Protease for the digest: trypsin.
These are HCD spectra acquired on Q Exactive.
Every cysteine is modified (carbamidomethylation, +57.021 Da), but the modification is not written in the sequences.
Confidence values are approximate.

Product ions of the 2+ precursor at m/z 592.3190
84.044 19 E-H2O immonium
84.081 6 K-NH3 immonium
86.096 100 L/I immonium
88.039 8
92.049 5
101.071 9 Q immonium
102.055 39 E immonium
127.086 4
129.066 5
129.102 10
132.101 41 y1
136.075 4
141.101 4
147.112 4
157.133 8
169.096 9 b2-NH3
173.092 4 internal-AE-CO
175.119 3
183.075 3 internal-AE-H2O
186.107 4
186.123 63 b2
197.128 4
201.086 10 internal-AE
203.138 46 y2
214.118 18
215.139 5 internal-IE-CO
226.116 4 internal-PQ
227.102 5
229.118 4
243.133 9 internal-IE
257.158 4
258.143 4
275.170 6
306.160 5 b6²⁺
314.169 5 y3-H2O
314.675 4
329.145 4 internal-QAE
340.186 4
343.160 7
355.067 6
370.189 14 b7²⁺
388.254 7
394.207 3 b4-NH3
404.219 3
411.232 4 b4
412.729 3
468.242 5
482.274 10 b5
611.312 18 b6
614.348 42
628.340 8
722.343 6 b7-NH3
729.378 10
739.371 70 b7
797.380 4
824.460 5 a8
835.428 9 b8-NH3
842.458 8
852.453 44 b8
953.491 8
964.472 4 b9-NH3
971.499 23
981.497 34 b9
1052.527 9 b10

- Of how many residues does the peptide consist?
  It contains 11 residues.

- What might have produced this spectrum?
  KGPQAEQIEAI (99%)

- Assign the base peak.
  The signal at m/z 86.096 is annotated L/I immonium: the immonium ion of leucine or isoleucine.

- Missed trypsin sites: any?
  Uncut after K1; total 1.

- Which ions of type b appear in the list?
  b2, b4, b5, b6, b7, b8, b9 and b10.